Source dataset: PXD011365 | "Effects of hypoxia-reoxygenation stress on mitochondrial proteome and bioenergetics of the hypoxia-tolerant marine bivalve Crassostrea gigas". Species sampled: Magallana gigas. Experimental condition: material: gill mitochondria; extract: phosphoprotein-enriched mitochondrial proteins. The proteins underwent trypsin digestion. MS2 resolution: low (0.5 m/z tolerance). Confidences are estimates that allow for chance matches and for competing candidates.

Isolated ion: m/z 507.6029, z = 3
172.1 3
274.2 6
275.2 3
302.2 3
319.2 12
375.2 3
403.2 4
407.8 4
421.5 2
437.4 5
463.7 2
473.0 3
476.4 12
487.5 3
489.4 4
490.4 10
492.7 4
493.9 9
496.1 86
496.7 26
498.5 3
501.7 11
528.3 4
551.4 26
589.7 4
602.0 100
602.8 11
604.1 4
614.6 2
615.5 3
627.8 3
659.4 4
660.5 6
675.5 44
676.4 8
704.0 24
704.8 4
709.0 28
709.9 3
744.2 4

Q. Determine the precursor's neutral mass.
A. M = (m/z − 1.00728) × 3 = 1519.787 Da.

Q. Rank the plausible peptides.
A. NGFTDLLEKVEQK
Assignment confidence: near certain, 99%
Could also be: -

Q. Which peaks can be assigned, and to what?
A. 172.1 (b2) | 302.2 (b3-NH3) | 319.2 (b3) | 403.2 (b4-NH3) | 493.9 (y8++) | 501.7 (parent-H2O+++) | 551.4 (y9++) | 602.0 (y10++) | 675.5 (y11++) | 704.0 (y12++)

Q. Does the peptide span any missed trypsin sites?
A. Cleavage was missed after K9, for a total of 1.

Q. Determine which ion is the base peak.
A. The peak at m/z 602.0 comes from y10++, that is, the last 10 residues (TDLLEKVEQK), charge 2+.